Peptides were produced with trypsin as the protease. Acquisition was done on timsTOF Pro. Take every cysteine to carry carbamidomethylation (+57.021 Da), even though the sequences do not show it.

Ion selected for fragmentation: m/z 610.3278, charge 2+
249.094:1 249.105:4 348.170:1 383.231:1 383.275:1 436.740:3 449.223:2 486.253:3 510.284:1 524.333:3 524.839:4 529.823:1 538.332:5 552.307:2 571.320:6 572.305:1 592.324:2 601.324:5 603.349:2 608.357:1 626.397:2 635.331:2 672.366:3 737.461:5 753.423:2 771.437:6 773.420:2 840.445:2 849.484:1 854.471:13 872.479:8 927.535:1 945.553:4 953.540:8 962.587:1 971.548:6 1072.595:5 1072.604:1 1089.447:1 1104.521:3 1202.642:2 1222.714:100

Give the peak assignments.
249.11	y2 +TE
348.17	y3 +V
449.22	y4 +T
571.32	b5
672.37	b6 +T
771.44	b7 +V
872.48	b8 +T
436.74	b8(2+)
971.55	b9 +V
1072.60	b10 +T
753.42	b7-H2O
854.47	b8-H2O
953.54	b9-H2O
601.32	prec-H2O(2+)

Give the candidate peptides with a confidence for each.
KNQTVTVTVTE
Probability: 0.99
Not ruled out: none in contention

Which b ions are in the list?
b5, b6, b7, b8, b9 and b10.